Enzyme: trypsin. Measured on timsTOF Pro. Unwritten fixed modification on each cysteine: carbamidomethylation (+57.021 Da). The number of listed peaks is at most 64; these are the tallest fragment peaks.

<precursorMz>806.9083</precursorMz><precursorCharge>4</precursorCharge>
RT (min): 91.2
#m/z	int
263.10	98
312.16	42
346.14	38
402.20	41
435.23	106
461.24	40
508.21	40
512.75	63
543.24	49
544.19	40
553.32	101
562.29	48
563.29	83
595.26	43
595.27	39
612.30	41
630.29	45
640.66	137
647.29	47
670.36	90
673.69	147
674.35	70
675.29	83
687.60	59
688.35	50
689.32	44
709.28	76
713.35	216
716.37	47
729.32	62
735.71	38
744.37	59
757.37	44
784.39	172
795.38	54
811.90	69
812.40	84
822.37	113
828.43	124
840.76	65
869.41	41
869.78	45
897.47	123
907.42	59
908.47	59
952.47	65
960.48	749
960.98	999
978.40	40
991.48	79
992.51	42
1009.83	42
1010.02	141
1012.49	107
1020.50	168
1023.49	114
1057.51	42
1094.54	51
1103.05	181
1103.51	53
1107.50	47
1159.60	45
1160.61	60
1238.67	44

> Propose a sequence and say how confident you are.
  VVFDTGSSNLWIPSVHCSLLDIACQLHR: 0.99

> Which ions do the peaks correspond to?
263.10: internal-FD
402.20: internal-SSNL
461.24: b4
553.32: y4
562.29: b5
563.29: y9^2+
673.69: y17^3+
713.35: y5
735.71: y18^3+
757.37: y26^4+
784.39: y6
811.90: y13^2+
897.47: y7
907.42: b9
960.48: y25^3+
1010.02: y17^2+
1012.49: y8
1020.50: b10
1094.54: y18-17^2+
1103.05: y18^2+
1159.60: y19^2+
1238.67: y10